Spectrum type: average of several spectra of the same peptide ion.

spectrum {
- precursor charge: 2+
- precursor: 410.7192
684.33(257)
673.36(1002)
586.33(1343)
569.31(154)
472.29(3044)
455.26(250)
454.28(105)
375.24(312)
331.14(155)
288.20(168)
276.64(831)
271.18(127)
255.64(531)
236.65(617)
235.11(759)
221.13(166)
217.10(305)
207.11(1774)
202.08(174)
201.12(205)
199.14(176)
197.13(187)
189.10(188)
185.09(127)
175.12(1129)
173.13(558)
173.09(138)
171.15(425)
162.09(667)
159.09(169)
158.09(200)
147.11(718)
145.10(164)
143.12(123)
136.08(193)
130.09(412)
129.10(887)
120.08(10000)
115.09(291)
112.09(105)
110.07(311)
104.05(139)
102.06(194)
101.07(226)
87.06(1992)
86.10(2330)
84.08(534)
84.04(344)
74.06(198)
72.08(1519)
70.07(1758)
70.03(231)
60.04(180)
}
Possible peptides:
* FSNPSLR	99%
Modifications: none
Protein match: D-mannonate oxidoreductase (uxuB, P39160)
Location: 358-364
Species: Escherichia coli
Stretches of unproven order: none
Peak annotations: 60.04: imm(S) | 70.07: imm(P) | 86.10: imm(L/I) | 87.06: imm(N) | 112.09: imm(R-NH3) | 120.08: imm(F) | 158.09: y1-NH3 | 173.13: int SL-CO | 175.12: y1 | 185.09: int PS | 201.12: int SL | 202.08: int SN | 207.11: a2 | 217.10: b2-H2O | 235.11: b2 | 236.65: y4^2 | 271.18: y2-NH3 | 288.20: y2 | 331.14: b3-H2O | 375.24: y3 | 454.28: y4-H2O | 455.26: y4-NH3 | 472.29: y4 | 569.31: y5-NH3 | 586.33: y5 | 673.36: y6

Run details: The biological source of the sample is Escherichia coli. Ions fragmented via HCD.